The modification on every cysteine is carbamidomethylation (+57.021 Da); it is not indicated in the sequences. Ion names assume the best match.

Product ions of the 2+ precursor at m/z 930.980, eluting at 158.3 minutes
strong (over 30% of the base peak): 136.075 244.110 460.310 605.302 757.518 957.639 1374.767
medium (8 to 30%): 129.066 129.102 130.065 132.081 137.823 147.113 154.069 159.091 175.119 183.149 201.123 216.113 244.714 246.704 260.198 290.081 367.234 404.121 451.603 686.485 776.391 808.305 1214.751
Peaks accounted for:
mz,ion
129.10,y1-H2O
147.11,y1
159.09,imm W
201.12,TV internal
216.11,a2
244.11,b2
260.20,y2
290.08,EC internal
404.12,NEC internal
460.31,y4
686.49,y6
757.52,y7
957.64,y9
1214.75,y11
1374.77,y12
Candidates, best first: {"GWNECEQTVALLSLLK": 0.99}
Formula: C82H133N21O26S; Explained intensity: 52%; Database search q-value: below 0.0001; Neutral mass: 1859.945 Da; Order taken from the database: G1-W2, N3-E4, E6-Q7, T8-V9, S13-L14

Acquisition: The sample was prepared from Mus musculus. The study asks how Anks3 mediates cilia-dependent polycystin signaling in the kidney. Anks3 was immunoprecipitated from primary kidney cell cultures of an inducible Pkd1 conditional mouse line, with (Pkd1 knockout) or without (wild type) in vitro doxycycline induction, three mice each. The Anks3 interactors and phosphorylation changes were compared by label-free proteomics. Digestion protease: trypsin. Instrument used: Q Exactive Plus.